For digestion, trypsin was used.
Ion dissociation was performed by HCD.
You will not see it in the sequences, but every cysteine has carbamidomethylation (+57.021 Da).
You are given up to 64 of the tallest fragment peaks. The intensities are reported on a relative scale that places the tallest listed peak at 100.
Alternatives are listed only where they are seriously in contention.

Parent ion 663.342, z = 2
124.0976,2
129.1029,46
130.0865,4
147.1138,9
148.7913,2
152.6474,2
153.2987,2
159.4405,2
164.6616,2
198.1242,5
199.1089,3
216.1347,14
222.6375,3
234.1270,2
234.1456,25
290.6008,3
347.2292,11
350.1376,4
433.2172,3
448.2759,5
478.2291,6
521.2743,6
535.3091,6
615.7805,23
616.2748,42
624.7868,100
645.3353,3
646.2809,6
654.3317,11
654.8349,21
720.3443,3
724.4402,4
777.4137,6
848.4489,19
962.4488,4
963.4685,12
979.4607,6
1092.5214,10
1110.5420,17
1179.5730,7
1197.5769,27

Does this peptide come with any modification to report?
Negative.

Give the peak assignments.
129.1029  y1-H2O+
130.0865  y1-NH3+
147.1138  y1+
198.1242  b2-H2O+
199.1089  b2-NH3+
216.1347  b2+
234.1456  y2+
347.2292  y3+
350.1376  int SFD
448.2759  y4+
478.2291  b4+
535.3091  y5+
646.2809  b6-NH3+
654.3317  precursor-H2O++
654.8349  precursor-NH3++
720.3443  b7+
777.4137  y8+
848.4489  y9+
963.4685  y10+
979.4607  b10+
1092.5214  b11+
1110.5420  y11+
1179.5730  b12+
1197.5769  y12+

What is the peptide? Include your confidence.
KSFDANGASTLSK
Probability: 0.99
Alternatives: none found